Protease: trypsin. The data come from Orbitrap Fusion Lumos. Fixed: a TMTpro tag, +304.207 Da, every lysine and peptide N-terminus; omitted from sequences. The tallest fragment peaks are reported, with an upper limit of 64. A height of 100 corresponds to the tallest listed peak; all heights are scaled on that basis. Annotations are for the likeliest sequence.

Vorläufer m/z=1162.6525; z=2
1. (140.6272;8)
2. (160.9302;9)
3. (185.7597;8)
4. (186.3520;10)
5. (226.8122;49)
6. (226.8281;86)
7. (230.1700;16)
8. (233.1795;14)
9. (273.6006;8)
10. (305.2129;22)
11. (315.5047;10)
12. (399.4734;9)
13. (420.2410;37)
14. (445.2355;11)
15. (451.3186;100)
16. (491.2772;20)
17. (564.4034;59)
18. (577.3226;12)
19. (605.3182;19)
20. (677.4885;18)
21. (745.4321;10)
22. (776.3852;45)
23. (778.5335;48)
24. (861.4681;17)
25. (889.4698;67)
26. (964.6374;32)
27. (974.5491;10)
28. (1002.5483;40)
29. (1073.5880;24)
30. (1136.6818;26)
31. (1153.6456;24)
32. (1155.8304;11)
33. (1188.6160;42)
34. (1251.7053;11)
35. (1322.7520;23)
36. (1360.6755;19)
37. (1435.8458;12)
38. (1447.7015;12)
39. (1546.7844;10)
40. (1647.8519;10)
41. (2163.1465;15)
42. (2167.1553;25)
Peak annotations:
451.3186,y1
564.4034,y2
677.4885,y3
778.5335,y4
964.6374,y6
1136.6818,y8
1251.7053,y9
1322.7520,y10
1435.8458,y11
420.2410,b1
491.2772,b2
605.3182,b3
776.3852,b5
889.4698,b6
1002.5483,b7
1073.5880,b8
1188.6160,b9
1360.6755,b11
1447.7015,b12
1546.7844,b13
577.3226,a3
861.4681,a6
1153.6456,precursor-H2O++
305.2129,whole tag
Potential peptides:
- DANGNLLADGDSVTIIK (confidence 0.99)
Modified residues: only the fixed ones
Calculated monoisotopic mass: 2323.2880 Da
Error: +1.0 ppm
Cleavages seen: 14 of 16
Precursor neutral mass: 2323.290 Da